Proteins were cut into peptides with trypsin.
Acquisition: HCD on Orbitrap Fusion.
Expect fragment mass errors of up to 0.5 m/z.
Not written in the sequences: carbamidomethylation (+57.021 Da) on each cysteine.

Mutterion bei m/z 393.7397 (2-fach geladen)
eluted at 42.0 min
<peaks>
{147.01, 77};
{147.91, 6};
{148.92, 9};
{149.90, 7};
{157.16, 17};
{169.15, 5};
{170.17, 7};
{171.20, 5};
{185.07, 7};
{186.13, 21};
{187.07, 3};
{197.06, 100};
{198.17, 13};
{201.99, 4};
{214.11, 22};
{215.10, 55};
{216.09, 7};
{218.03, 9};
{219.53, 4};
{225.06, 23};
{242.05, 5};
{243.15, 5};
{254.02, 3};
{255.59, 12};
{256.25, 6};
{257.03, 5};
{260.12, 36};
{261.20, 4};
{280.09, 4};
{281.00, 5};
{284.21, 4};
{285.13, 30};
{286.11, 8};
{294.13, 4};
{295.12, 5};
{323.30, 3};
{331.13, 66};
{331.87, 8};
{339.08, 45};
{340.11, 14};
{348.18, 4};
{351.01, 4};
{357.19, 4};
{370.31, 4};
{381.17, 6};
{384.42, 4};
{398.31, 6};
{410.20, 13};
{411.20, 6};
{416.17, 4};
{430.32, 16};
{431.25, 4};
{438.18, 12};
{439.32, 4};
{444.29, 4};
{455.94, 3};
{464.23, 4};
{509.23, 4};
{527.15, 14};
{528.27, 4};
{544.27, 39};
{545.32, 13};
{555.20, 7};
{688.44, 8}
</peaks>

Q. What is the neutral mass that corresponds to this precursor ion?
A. 785.465 Da, i.e. (m/z − 1.00728) × 2.

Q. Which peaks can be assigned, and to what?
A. y1 = 147.01, a2 = 214.11, b2-NH3 = 225.06, b2 = 242.05, y2 = 260.12, y3 = 331.13, b3-H2O = 339.08, b3 = 357.19, y4 = 430.32, y4 13C = 431.25, b4-H2O = 438.18, b4-H2O 13C = 439.32, b5-H2O = 509.23, b5 = 527.15

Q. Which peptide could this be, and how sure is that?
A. QIDVAIK - very high